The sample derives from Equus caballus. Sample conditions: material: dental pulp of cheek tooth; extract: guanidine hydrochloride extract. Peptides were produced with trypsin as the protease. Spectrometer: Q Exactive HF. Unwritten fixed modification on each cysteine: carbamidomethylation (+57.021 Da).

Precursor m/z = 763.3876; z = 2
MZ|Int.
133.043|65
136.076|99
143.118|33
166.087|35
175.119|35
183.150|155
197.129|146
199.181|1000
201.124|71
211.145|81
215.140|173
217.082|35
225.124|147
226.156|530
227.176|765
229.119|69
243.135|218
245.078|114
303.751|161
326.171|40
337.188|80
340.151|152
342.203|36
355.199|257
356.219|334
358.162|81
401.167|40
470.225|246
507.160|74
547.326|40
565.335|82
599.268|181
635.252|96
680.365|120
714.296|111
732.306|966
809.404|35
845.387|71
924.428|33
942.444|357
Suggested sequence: LLELDPLPKEDED (prob. 0.99)
PTMs: none; Error: +3.1 ppm; Neutral mass: 1524.761 Da; Peptide ends: one end was not made by the enzyme; Residues whose order the peaks leave open: L4-D5, E10-D13
Identified fragments: 507.160 y4 | 635.252 y5 | 732.306 y6 | 845.387 y7 | 942.444 y8 | 227.176 b2 | 356.219 b3 | 245.078 y2-H2O | 714.296 y6-H2O | 924.428 y8-H2O | 199.181 a2 | 183.150 internal PL-CO | 201.124 internal LD-CO | 211.145 internal PL | 215.140 internal LE-CO | 225.124 internal LE-H2O | 226.156 internal PK | 229.119 internal LD | 243.135 internal LE | 326.171 internal LDP | 337.188 internal PKE-H2O | 340.151 internal ELD-H2O | 355.199 internal PKE | 358.162 internal ELD | 470.225 internal PKED | 565.335 internal PLPKE | 599.268 internal PKEDE | 680.365 internal PLPKED